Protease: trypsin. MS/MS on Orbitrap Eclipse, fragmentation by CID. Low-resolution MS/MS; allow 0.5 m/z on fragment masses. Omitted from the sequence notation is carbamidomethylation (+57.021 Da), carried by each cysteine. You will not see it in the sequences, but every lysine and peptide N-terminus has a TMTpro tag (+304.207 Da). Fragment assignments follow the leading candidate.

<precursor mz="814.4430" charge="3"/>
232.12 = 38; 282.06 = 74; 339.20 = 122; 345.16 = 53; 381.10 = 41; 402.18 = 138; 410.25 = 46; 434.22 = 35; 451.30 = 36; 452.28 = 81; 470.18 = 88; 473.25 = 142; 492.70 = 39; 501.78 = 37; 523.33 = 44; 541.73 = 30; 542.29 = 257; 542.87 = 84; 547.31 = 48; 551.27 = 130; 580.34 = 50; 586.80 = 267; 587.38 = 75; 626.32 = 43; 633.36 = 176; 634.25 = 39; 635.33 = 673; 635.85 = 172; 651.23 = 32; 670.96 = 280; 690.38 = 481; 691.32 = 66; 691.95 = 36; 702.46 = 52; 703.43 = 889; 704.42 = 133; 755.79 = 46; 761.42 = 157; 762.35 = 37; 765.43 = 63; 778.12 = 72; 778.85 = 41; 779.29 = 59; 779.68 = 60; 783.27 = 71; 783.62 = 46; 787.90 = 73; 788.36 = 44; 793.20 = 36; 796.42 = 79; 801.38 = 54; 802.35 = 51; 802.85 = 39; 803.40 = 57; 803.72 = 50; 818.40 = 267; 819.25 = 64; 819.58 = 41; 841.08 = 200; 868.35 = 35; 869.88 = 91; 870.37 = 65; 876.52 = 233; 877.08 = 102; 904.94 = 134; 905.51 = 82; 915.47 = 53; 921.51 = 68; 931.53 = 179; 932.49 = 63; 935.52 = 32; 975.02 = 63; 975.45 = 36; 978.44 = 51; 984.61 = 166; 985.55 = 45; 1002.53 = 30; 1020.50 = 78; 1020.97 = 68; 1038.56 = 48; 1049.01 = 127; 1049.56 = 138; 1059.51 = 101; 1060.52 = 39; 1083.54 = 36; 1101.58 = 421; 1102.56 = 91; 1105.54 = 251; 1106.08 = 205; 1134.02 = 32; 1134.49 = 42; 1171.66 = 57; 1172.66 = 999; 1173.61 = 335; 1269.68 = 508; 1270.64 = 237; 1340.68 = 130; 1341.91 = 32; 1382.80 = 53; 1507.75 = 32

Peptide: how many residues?
22 residues in total.

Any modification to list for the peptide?
None to report.

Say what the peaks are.
| m/z | ion |
|---|---|
| 232.12 | y2 |
| 345.16 | y3 |
| 402.18 | y4 |
| 434.22 | b1 |
| 473.25 | y5 |
| 547.31 | b2 |
| 551.27 | b8^2+ |
| 586.80 | y12^2+ |
| 633.36 | y6 |
| 634.25 | y6 isotope |
| 635.33 | y13^2+ |
| 670.96 | y14^2+ |
| 690.38 | y7 |
| 691.32 | y7 isotope |
| 691.95 | b11^2+ |
| 703.43 | b4 |
| 704.42 | b4 isotope |
| 761.42 | y8 |
| 762.35 | y8 isotope |
| 801.38 | y9-NH3 |
| 818.40 | y9 |
| 819.25 | y9 isotope |
| 841.08 | b14^2+ |
| 869.88 | y18^2+ |
| 876.52 | b15^2+ |
| 904.94 | b16^2+ |
| 915.47 | b6 |
| 931.53 | y10 |
| 932.49 | y10 isotope |
| 984.61 | b7-H2O |
| 985.55 | b7-H2O isotope |
| 1002.53 | b7 |
| 1020.50 | b18^2+ |
| 1049.01 | b19^2+ |
| 1059.51 | y11 |
| 1060.52 | y11 isotope |
| 1101.58 | b8 |
| 1102.56 | b8 isotope |
| 1105.54 | b20^2+ |
| 1172.66 | y12 or b9 |
| 1269.68 | y13 or b10 |
| 1340.68 | y14 |
| 1382.80 | b11 |

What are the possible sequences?
- EIGVPDSVAPLQLGAGCAGLGR 0.99

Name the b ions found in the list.
b1, b2, b4, b6, b7, b8, b11, b14, b15, b16, b18, b19 and b20.

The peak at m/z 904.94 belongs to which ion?
m/z: 904.94 | Ion: b16^2+ | Description: the first 16 residues (EIGVPDSVAPLQLGAG), charge 2+